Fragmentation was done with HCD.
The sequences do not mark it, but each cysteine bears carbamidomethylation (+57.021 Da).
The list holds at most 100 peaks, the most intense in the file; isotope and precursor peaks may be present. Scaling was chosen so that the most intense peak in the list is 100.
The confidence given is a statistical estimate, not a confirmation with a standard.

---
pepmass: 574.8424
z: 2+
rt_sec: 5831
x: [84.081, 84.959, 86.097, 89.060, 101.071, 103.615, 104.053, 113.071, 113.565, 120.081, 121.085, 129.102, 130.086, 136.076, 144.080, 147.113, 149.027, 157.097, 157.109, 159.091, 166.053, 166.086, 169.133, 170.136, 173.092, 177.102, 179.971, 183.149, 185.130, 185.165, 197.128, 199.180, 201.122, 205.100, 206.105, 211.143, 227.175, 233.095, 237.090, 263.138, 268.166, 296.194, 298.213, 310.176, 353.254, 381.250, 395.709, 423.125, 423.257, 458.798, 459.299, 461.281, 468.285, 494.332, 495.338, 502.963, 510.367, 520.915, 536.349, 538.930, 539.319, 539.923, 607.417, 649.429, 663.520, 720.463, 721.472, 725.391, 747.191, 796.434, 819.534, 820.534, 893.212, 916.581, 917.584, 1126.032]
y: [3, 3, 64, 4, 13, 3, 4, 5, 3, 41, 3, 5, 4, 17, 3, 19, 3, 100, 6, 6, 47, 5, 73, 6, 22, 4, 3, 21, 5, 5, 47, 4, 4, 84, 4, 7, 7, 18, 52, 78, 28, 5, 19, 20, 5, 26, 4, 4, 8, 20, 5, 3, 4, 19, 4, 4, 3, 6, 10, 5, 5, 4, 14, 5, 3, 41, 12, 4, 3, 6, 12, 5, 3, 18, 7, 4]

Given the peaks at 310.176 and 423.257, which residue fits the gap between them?
A difference of 113.081 is observed; it matches leucine or isoleucine (L/I), residue mass 113.084.

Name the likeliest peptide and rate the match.
TMPVAILLYK
Confidence: high
Alternatives: nothing close

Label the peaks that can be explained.
84.081 = imm. K-NH3, 86.097 = imm. L/I, 104.053 = imm. M, 129.102 = y1-H2O, 130.086 = y1-NH3, 136.076 = imm. Y, 147.113 = y1, 205.100 = a2, 206.105 = a2+i, 233.095 = b2, 268.166 = PVA internal, 298.213 = AIL internal, 310.176 = y2, 381.250 = PVAI internal, 423.257 = y3, 458.798 = y8^2, 459.299 = y8^2+i, 494.332 = PVAIL internal, 495.338 = PVAIL internal+i, 536.349 = y4, 607.417 = PVAILL internal, 649.429 = y5, 720.463 = y6, 721.472 = y6+i, 819.534 = y7, 820.534 = y7+i, 916.581 = y8, 917.584 = y8+i

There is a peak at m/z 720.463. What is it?
The ion at m/z 720.463 is y6, corresponding to the last 6 residues (AILLYK), charge 1+.

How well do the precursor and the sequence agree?
A theoretical m/z of 574.8410 puts the error at +2.4 ppm.

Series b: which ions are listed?
b2.

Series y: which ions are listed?
y1, y2, y3, y4, y5, y6, y7 and y8.